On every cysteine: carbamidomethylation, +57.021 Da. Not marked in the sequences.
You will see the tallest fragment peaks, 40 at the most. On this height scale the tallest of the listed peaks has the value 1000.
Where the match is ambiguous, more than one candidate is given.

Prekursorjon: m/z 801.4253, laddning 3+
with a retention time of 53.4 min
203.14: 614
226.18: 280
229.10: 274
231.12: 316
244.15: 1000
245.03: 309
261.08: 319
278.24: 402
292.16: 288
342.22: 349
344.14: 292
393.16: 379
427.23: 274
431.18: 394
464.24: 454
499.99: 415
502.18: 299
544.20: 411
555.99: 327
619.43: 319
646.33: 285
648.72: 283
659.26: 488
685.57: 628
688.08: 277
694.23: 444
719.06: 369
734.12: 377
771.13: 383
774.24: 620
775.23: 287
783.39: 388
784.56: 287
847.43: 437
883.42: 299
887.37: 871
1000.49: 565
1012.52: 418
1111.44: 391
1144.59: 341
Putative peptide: [Gln->pyro-Glu]-QTDVTNKIEVYQLIDDIQKR
Reliability: very strong, 99%
Alternative assignments: none
Modified residues: cyclisation to pyroglutamate on the N-terminus
Monoisotopic mass: 2401.2489 Da
Matched intensity: 38%
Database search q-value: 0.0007
Source protein: Polyketide synthase PksN (pksN, O31782)
Organism: Bacillus subtilis
Observed mass: 2401.254 Da
Identified fragments:
427.23 → b_4+
431.18 → y_3+
464.24 → y_11+++
544.20 → y_4+
555.99 → b_10++
646.33 → y_10++
659.26 → y_5+
774.24 → y_6+
775.23 → y_6+ isotope
883.42 → b_8+
887.37 → y_7+
1000.49 → y_8+
1012.52 → b_9+
1111.44 → b_10+

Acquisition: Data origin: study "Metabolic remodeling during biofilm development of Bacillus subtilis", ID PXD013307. Sampled organism(s): Bacillus subtilis subsp. subtilis NCIB 3610 = ATCC 6051 = DSM 10. Time-resolved study of metabolic remodeling during pellicle biofilm development in Bacillus subtilis, combining metabolomics, transcriptomics and proteomics. Biofilm cells were sampled at time points from 8 to 32 hours of growth; these runs are proteomic analyses of late biofilm time points. Recorded for this sample: strain: NCIB 3610; material: pellicle biofilm cells; time: 32 h. The protease here was trypsin. Note that fragmentation was by HCD. Low-resolution MS/MS; allow 0.5 m/z on fragment masses.